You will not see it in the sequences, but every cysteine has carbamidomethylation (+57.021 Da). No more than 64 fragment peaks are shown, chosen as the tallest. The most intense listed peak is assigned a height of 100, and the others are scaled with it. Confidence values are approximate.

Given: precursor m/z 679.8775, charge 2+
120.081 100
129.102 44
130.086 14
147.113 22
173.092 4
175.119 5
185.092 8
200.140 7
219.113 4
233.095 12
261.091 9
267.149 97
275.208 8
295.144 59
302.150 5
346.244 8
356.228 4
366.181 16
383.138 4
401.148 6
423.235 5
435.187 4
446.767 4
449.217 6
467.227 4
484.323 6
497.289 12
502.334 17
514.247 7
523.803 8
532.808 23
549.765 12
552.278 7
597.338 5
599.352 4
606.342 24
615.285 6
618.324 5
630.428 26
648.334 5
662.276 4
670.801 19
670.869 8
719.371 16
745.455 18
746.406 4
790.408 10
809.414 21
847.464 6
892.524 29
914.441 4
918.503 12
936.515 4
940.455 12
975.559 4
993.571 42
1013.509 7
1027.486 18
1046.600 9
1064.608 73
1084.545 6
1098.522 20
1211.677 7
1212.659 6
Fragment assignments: 147.113 (y1 +K), 275.208 (y2 +K), 346.244 (y3 +A), 502.334 (y5 +GV), 630.428 (y6 +K), 745.455 (y7 +D), 892.524 (y8 +F), 446.767 (y8^2+), 993.571 (y9 +T), 497.289 (y9^2+), 1064.608 (y10 +A), 532.808 (y10^2+), 1211.677 (y11 +F), 606.342 (y11^2+), 295.144 (b2 +FF), 366.181 (b3 +A), 467.227 (b4 +T), 914.441 (b8), 1013.509 (b9 +V), 1084.545 (b10 +A), 129.102 (y1-H2O), 130.086 (y1-NH3), 975.559 (y9-H2O), 1046.600 (y10-H2O), 523.803 (y10-H2O^2+), 597.338 (y11-H2O^2+), 449.217 (b4-H2O), 267.149 (a2), 670.869 (precursor-H2O^2+), 173.092 (internal AT), 200.140 (internal AK), 219.113 (internal FA), 356.228 (internal KGVA), 435.187 (internal ATFD), 120.081 (imm. F)
Peptide call: FFATFDKGVAKK, almost certain
Modifications: none
Intensity explained: 74%
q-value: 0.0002
Protein: Calsequestrin-2 (CASQ2, O14958)
Location: 195-206
Apparently also in the isolation window: EMASMKEEFTR (2+, m/z 679.81): 175.119 (y1), 261.091 (b2), 423.235 (y3), 552.278 (y4), 809.414 (y6), 940.455 (y7), 1027.486 (y8), 1098.522 (y9)

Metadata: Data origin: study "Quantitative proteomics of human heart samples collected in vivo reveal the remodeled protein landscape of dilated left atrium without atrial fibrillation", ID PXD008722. organism=Homo sapiens. The digest was prepared with trypsin. Instrument and fragmentation method: Q Exactive, HCD.